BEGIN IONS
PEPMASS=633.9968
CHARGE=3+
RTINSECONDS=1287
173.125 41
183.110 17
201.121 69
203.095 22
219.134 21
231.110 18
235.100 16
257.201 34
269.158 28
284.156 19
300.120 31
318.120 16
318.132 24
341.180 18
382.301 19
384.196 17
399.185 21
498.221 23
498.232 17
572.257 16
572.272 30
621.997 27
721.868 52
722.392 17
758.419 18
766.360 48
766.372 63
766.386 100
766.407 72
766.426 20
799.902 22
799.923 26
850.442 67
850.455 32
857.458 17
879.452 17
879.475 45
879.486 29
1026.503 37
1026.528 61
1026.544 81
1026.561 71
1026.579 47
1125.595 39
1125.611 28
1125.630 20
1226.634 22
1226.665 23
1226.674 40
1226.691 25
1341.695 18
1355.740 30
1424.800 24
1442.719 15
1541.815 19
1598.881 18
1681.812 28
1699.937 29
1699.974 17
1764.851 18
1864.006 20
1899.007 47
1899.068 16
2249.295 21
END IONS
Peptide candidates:
1. VTTGVSETVFLPREDHL 0.99
Modified residues: none
Molecular formula: C84H134N22O28
Calculated mass: 1898.9738 Da
Precursor error: -2.7 ppm
Share of listed intensity explained: 42%
Bonds covered: 12 of 16
Source protein: HLA class II histocompatibility antigen, DR alpha chain (HLA-DRA, P01903)
Location: 153-169
Precursor neutral mass: 1898.969 Da
Assigned peaks: 766.39 [y6], 1026.54 [y8], 201.12 [b2], 850.44 [y15²⁺], 721.87 [y12²⁺], 879.48 [y7], 173.13 [a2], 300.12 [internal-SET-H2O], 1355.74 [y11], 1699.94 [y15], 1125.61 [y9], 269.16 [y2], 1681.81 [y15-H2O], 318.13 [internal-SET], 1226.67 [y10], 799.90 [y14²⁺], 284.16 [b3-H2O], 1541.82 [y13], 341.18 [b4-H2O], 1598.88 [y14], 498.23 [internal-PRED], 183.11 [b2-H2O], 384.20 [y3], 1442.72 [y12]

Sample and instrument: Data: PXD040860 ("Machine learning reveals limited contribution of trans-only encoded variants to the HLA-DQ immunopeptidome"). The sample was obtained from Homo sapiens. Conditions of this sample: run type: fraction series; strain: IHW09060; material: HLA-homozygous B lymphoblastoid cells; medium: RPMI with 15% fetal bovine serum and sodium pyruvate; extract: HLA-DQ-bound peptides (SPVL3 antibody affinity eluate); fraction: RP-HPLC fraction 22. Enzyme field: none; sample not digested. Spectrometer: TripleTOF 5600.